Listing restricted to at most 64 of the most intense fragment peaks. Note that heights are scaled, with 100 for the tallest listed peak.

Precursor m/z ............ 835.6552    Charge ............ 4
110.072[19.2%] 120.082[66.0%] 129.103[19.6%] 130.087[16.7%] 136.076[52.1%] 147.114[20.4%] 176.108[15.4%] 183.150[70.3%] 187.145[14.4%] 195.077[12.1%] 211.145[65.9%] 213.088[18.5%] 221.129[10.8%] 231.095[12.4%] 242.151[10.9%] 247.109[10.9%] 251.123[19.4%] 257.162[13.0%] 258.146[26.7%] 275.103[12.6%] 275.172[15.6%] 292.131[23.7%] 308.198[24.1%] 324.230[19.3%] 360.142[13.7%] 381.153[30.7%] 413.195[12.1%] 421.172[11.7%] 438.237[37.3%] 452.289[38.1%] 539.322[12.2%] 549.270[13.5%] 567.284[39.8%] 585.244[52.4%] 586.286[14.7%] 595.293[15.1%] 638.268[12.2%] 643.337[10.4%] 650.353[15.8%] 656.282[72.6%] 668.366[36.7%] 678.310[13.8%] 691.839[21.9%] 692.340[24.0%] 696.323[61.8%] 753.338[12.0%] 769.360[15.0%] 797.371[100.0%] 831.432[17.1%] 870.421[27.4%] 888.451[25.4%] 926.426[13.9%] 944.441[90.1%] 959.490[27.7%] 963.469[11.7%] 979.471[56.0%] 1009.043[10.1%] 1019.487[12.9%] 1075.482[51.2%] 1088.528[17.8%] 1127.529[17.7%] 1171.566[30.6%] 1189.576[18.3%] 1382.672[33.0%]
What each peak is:
m/z 147.114: y1 +K
m/z 275.172: y2 +Q
m/z 438.237: y3 +Y
m/z 567.284: y4 +E
m/z 696.323: y5 +E
m/z 797.371: y6 +T
m/z 944.441: y7 +F
m/z 1075.482: y8 +M
m/z 1382.672: y11 +PPL
m/z 691.839: y11^2
m/z 1019.487: y17^2
m/z 211.145: b2 +PI
m/z 324.230: b3 +I
m/z 452.289: b4 +Q
m/z 539.322: b5 +S
m/z 668.366: b6 +E
m/z 831.432: b7 +Y
m/z 888.451: b8 +G
m/z 959.490: b9 +A
m/z 1088.528: b10 +E
m/z 1189.576: b11 +T
m/z 979.471: b18^2
m/z 129.103: y1-H2O
m/z 130.087: y1-NH3
m/z 257.162: y2-H2O
m/z 258.146: y2-NH3
m/z 549.270: y4-H2O
m/z 678.310: y5-H2O
m/z 926.426: y7-H2O
m/z 650.353: b6-H2O
m/z 1171.566: b11-H2O
m/z 183.150: a2
m/z 213.088: int DP
m/z 242.151: int IQ
m/z 292.131: int YQ
m/z 308.198: int PPL
m/z 360.142: int TEE
m/z 381.153: int HQD
m/z 413.195: int FHQ
m/z 421.172: int EYQ
m/z 110.072: imm. H
m/z 120.082: imm. F
m/z 136.076: imm. Y
m/z 692.340: y11^2 13C
Candidate peptides:
- PIIQSEYGAETIAGFHQDPPLMFTEEYQK: 0.99
Mods: none
Molecular formula: C152H223N35O48S
Calculated mass: 3338.5805 Da
Matched intensity: 78%
Cleavages seen: 20 of 28
Precursor neutral mass: 3338.592 Da
Order not fixed by the main ion series: P1-I2, A13-D18, P19-L21

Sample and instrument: Organism of origin: Homo sapiens. The proteins underwent trypsin digestion. The method of fragmentation was HCD.